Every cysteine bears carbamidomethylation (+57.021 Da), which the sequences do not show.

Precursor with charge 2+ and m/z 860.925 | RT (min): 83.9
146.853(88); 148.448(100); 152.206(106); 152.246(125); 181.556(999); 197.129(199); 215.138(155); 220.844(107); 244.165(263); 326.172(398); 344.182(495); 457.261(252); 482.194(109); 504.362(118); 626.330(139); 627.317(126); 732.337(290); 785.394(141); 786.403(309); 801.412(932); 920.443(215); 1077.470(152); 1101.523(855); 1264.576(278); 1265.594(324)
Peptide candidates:
1. LTELYGDQPPFSEPK - high
Chemical formula: C79H117N17O26
Monoisotopic mass: 1719.8356 Da
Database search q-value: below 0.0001
Observed mass: 1719.835 Da
Order not shown by the fragments: L1-T2, G6-Q8, P9-E13, P14-K15
Peak assignments:
146.853(88) [unknown]; 148.448(100) [unknown]; 152.206(106) [unknown]; 152.246(125) [unknown]; 181.556(999) [unknown]; 197.129(199) [b2-H2O]; 215.138(155) [b2]; 220.844(107) [unknown]; 244.165(263) [y2]; 326.172(398) [b3-H2O]; 344.182(495) [b3]; 457.261(252) [b4]; 482.194(109) [unknown]; 504.362(118) [unknown]; 626.330(139) [unknown]; 627.317(126) [unknown]; 732.337(290) [unknown]; 785.394(141) [unknown]; 786.403(309) [unknown]; 801.412(932) [y7]; 920.443(215) [b8]; 1077.470(152) [unknown]; 1101.523(855) [y10]; 1264.576(278) [y11]; 1265.594(324) [unknown]

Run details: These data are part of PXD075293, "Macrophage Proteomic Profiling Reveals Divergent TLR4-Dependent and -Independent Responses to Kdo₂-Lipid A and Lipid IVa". The sample was sourced from Mus musculus. The sample: strain: immortalized bone-marrow-derived macrophages (iBMDM); material: cells; genotype: wild type; treatment: Pam3CSK4 priming then transfected Kdo2-lipid A (double stimulation); time: 6 h priming then 24 h transfection. enzyme=trypsin. The spectra come from LTQ Orbitrap Elite, and fragmentation was by HCD.